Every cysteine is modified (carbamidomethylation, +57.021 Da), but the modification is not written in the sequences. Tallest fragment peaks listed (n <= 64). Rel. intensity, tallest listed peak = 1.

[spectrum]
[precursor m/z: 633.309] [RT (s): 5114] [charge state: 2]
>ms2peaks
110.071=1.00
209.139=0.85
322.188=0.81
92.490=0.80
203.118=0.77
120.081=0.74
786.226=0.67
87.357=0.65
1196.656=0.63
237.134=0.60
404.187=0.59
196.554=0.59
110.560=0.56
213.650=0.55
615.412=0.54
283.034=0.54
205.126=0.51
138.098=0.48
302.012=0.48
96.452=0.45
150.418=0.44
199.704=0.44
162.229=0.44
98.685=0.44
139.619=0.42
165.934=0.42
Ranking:
* HVMNSFLDFR (prob. 60%)
Annotated peaks: 110.071 immonium H, 120.081 immonium F, 209.139 a2, 237.134 b2, 322.188 y2

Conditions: The sample under study is from Sparus aurata. The sample was digested using trypsin. The instrument used was Q Exactive.